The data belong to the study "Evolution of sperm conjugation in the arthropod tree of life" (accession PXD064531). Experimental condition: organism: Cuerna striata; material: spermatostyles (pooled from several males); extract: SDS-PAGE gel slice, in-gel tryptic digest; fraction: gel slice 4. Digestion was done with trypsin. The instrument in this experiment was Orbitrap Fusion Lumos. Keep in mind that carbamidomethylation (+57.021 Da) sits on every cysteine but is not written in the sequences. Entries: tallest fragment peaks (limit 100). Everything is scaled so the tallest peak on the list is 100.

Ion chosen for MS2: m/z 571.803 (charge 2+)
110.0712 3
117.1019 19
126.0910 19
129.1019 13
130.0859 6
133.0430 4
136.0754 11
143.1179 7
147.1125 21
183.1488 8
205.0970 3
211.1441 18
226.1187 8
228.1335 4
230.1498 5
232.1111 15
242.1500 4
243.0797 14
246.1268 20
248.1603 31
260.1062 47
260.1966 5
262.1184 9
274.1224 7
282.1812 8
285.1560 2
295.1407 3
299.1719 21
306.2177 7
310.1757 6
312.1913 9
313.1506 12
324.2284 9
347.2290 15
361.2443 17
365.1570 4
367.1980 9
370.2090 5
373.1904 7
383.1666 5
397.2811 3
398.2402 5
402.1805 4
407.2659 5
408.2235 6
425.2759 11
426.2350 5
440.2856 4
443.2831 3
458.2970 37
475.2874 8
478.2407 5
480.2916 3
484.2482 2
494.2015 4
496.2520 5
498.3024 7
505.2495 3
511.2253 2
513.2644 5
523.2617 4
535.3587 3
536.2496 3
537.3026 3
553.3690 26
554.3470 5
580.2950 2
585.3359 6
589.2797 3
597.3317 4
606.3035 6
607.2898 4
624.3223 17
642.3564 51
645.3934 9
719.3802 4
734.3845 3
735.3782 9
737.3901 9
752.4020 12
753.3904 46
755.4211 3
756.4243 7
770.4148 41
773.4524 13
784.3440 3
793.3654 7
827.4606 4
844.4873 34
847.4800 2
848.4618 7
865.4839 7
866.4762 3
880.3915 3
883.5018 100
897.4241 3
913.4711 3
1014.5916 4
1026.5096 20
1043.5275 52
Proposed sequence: VCLQGSHTLK
Match confidence: secure, 99%
Close rivals: n/a
Mods: only the fixed ones
Matched intensity: 50%
Precursor neutral mass: 1141.591 Da
Assigned peaks: 110.0712 is H immonium, 129.1019 is y1-18, 130.0859 is y1-17, 133.0430 is C(cam) immonium, 147.1125 is y1, 232.1111 is a2, 242.1500 is internal LQ, 246.1268 is internal CL-28, 260.1062 is b2, 260.1966 is y2, 274.1224 is internal CL, 299.1719 is internal LQG, 361.2443 is y3, 373.1904 is b3, 383.1666 is b7-17^2, 402.1805 is internal CLQ, 480.2916 is y4-18, 498.3024 is y4, 513.2644 is y9-18^2, 585.3359 is y5, 642.3564 is y6, 752.4020 is y7-18, 753.3904 is y7-17, 770.4148 is y7, 865.4839 is y8-18, 866.4762 is y8-17, 883.5018 is y8, 1026.5096 is y9-17, 1043.5275 is y9